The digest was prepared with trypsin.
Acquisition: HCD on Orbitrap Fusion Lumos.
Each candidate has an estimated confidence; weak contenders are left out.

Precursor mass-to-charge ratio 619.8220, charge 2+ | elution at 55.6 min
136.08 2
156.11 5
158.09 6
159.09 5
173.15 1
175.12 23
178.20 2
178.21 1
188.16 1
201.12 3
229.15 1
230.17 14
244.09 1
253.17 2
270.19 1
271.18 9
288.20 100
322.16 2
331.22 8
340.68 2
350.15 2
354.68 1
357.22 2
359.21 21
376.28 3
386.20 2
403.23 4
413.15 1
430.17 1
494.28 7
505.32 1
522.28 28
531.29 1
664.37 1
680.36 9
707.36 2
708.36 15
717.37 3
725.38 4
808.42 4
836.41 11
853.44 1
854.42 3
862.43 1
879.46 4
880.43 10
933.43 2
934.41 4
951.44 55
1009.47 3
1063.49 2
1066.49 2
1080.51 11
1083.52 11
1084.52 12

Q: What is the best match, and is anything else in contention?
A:
* [TMT6plex]-EYWQN[Deamidated]LR 0.99

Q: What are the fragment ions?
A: 175.12 -> y_1; 288.20 -> y_2; 403.23 -> y_3; 531.29 -> y_4; 717.37 -> y_5; 880.43 -> y_6; 359.21 -> b_1; 522.28 -> b_2; 708.36 -> b_3; 836.41 -> b_4; 951.44 -> b_5; 158.09 -> y_1-NH3; 270.19 -> y_2-H2O; 271.18 -> y_2-NH3; 386.20 -> y_3-NH3; 933.43 -> b_5-H2O; 934.41 -> b_5-NH3; 331.22 -> a_1; 494.28 -> a_2; 680.36 -> a_3; 808.42 -> a_4; 244.09 -> int(QN[Deamidated]); 322.16 -> int(YW-CO); 350.15 -> int(YW); 430.17 -> int(WQN[Deamidated]); 136.08 -> immonium Y; 159.09 -> immonium W; 230.17 -> tag ion

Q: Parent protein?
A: Betaine--homocysteine S-methyltransferase 1 (Bhmt, O35490), residues 350 to 356.

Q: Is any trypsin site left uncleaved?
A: No missed sites.

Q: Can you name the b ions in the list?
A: b1, b2, b3, b4 and b5.

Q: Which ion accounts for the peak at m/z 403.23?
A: The peak at m/z 403.23 is the ion y_3, which here means the last 3 residues (NLR), charge 1+.